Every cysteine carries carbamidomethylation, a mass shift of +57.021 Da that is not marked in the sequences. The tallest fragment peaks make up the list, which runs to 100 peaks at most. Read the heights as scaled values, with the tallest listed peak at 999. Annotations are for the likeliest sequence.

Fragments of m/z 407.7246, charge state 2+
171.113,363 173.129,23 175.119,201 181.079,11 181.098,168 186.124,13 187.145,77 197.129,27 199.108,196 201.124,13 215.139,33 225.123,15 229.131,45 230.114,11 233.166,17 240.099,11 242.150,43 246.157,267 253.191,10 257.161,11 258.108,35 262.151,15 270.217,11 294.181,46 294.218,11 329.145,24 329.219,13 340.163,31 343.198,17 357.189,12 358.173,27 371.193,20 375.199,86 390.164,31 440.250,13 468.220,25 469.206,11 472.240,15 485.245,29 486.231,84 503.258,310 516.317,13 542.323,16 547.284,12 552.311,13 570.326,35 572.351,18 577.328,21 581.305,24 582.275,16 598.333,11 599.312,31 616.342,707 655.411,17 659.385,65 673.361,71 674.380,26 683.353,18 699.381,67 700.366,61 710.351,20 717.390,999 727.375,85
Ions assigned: 175.119 (y1), 246.157 (y2), 375.199 (y3), 503.258 (y4), 616.342 (y5), 717.390 (y6), 199.108 (b2), 440.250 (b4), 229.131 (y2-NH3), 357.189 (y3-H2O), 358.173 (y3-NH3), 485.245 (y4-H2O), 486.231 (y4-NH3), 598.333 (y5-H2O), 599.312 (y5-NH3), 699.381 (y6-H2O), 700.366 (y6-NH3), 181.098 (b2-H2O), 294.181 (b3-H2O), 171.113 (a2), 187.145 (int. TL-CO), 197.129 (int. TL-H2O), 215.139 (int. TL), 230.114 (int. QE-CO), 240.099 (int. QE-H2O), 242.150 (int. LQ), 258.108 (int. QE), 329.145 (int. QEA), 343.198 (int. TLQ), 371.193 (int. LQE), 472.240 (int. TLQE)
Peptide: PTLQEAR
P(correct): 99%
Modifications: none | Monoisotopic mass: 813.4345 Da | Precursor mass error: +0.2 ppm | Matched intensity: 85% | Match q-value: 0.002 | Cleavage: one end was not made by the enzyme | Residues whose order the peaks leave open: none

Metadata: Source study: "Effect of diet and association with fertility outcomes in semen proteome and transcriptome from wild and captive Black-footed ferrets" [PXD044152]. Taxonomy: Mustela nigripes. Sample conditions: material: semen (pooled by diet group); method: C18 nanoLC 60 min, Orbitrap Exploris 480, data-dependent acquisition. Protein digestion was performed with trypsin.